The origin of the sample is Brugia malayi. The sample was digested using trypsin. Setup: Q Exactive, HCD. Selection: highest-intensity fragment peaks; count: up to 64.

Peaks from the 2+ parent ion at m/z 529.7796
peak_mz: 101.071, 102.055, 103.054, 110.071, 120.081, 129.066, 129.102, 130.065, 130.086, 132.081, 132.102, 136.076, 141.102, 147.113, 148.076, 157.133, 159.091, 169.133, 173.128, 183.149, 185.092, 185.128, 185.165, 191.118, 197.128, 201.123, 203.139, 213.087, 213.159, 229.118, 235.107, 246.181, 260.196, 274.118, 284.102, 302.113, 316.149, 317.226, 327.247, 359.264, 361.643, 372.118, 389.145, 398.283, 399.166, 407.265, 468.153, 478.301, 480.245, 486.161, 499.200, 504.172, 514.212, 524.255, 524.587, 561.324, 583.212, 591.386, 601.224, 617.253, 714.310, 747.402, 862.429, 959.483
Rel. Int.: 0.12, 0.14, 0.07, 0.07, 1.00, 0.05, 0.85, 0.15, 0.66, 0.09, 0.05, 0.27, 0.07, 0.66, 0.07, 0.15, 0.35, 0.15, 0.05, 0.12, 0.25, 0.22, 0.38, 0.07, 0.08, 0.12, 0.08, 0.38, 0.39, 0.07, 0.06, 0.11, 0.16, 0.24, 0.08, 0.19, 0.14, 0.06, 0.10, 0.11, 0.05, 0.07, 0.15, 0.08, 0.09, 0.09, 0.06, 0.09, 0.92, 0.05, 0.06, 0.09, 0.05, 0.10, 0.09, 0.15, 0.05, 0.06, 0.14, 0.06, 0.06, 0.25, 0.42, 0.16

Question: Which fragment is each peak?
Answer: y1 = 147.113, y2 = 246.181, y3 = 359.264, y5 = 561.324, y6 = 747.402, y7 = 862.429, y8 = 959.483, y8++ = 480.245, b2 = 197.128, y1-H2O = 129.102, y1-NH3 = 130.086, a2 = 169.133, internal SDL = 316.149, internal DWS = 389.145, internal PDW = 399.166, internal DWSD = 504.172, internal PDWSD = 601.224, internal PDWSDL = 714.310, Imm-W = 159.091

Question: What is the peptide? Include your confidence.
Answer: VPDWSDLVK (confidence 0.99)